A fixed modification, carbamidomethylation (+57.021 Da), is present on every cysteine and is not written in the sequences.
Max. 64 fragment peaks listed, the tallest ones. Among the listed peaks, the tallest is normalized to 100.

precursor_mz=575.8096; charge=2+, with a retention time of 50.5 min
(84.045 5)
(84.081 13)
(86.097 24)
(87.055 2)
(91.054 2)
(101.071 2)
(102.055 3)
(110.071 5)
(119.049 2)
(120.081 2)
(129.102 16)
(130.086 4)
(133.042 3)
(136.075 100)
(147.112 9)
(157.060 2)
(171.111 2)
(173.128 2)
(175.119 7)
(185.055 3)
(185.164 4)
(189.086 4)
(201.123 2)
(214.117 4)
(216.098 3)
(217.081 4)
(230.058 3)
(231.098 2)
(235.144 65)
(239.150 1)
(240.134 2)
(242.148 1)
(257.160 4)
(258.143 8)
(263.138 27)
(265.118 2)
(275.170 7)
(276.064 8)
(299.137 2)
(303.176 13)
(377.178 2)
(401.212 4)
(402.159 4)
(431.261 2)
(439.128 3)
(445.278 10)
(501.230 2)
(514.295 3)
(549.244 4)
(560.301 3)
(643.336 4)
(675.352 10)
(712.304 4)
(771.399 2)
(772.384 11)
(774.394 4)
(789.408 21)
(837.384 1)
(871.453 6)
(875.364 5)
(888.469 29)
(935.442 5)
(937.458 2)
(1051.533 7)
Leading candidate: VYVNTEGIQK
How sure: confident
Runners-up: none close
Modifications: none; Calculated monoisotopic mass: 1149.6030 Da; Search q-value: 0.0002
Explained peaks: imm. E-H2O = 84.045, imm. K-NH3 = 84.081, imm. L/I = 86.097, imm. N = 87.055, imm. Q = 101.071, imm. E = 102.055, y(1)-H2O = 129.102, y(1)-NH3 = 130.086, imm. Y = 136.075, y(1) = 147.112, int(GI) = 171.111, int(VN) = 214.117, int(NT) = 216.098, int(TE) = 231.098, a(2) = 235.144, int(IQ) = 242.148, y(2)-H2O = 257.160, y(2)-NH3 = 258.143, b(2) = 263.138, y(2) = 275.170, int(YVN) = 377.178, int(NTEG) = 402.159, y(4) = 445.278, y(7)-H2O = 771.399, y(7)-NH3 = 772.384, y(7) = 789.408, y(8)-NH3 = 871.453, y(8) = 888.469, y(9) = 1051.533

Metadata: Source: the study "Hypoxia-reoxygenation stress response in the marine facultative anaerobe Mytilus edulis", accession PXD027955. This sample is of Mytilus edulis origin. Conditions of this sample: material: digestive gland mitochondria; extract: phosphoprotein enrichment; treatment: hypoxia-reoxygenation (10 min anoxia, 15 min reoxygenation). The peptides result from digestion with trypsin. Data acquired on Q Exactive.